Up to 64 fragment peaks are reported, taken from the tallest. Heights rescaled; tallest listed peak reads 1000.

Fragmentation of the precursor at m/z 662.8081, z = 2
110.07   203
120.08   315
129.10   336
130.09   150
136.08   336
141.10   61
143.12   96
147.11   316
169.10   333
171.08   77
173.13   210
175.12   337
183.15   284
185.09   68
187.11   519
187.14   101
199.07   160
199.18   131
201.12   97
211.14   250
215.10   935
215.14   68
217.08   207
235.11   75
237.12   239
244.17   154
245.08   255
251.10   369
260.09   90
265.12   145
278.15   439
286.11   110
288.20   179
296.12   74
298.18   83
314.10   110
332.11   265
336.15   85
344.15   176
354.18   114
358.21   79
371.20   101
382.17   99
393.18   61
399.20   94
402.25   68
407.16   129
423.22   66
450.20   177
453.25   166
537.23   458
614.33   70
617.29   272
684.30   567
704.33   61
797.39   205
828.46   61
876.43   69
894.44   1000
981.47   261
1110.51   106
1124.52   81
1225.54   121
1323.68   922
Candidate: VDESPLFSGDMK 99%
Elemental formula: C57H89N13O21S
Precursor mass error: -0.0 ppm
Explained intensity: 62%
Neutral mass: 1323.602 Da
Order taken from the database: none
Peak assignments:
immonium F 120.08
y(1)-H2O 129.10
y(1)-NH3 130.09
y(1) 147.11
int(PL-CO) 183.15
int(SP) 185.09
a(2) 187.11
int(ES-H2O) 199.07
int(PL) 211.14
b(2) 215.10
int(ES) 217.08
int(FS) 235.11
int(DE) 245.08
int(SGD) 260.09
y(2) 278.15
int(SPL) 298.18
int(DES-H2O) 314.10
int(DES) 332.11
b(3) 344.15
int(PLF) 358.21
y(3) 393.18
y(7)^2 399.20
int(FSGD) 407.16
y(4) 450.20
y(5) 537.23
int(PLFSGD) 617.29
y(6) 684.30
y(7) 797.39
y(8)-H2O 876.43
y(8) 894.44
y(9) 981.47
y(10) 1110.51
y(11) 1225.54

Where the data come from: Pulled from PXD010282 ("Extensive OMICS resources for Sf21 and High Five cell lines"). Species in the dataset: Spodoptera frugiperda and Trichoplusia ni. Experimental condition: strain: Sf21; material: cells; extract: tryptic peptides, high pH reversed-phase prefractionated; method: MaxQuant Andromeda peak list, HCD FTMS. Cleaved with trypsin. Multiply charged fragments may be listed at their singly charged m/z, since the data were charge-deconvoluted.